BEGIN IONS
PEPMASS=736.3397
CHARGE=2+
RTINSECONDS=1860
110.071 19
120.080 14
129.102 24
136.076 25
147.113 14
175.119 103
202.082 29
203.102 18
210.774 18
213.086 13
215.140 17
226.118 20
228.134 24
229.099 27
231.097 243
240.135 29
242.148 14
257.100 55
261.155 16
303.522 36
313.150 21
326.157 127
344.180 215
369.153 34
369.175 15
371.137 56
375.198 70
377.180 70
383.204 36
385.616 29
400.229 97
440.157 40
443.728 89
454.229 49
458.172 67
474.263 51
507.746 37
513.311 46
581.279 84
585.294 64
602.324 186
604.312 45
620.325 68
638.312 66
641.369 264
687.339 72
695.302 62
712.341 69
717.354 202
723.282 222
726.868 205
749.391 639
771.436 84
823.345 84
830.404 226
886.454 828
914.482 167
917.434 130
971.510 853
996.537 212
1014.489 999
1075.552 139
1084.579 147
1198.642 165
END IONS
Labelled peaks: 175.119 = y1, 375.198 = y3, 474.263 = y4, 602.324 = y5, 749.391 = y6, 886.454 = y7, 443.728 = y7(2+), 371.137 = b3, 458.172 = b4, 723.282 = b6, 585.294 = y5-17, 440.157 = b4-18, 229.099 = a2, 110.071 = immonium H, 120.080 = immonium F
Candidate: C(pyrocam)LNSQHFQVAER, moderate

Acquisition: The sample derives from Chlamydomonas reinhardtii. The sample: material: cells, membrane-enriched pellet; treatment: control (UV-B blocked); time: 16 h; medium: High Salt Medium. Digestion enzyme: trypsin. The measurements were made on Q Exactive HF.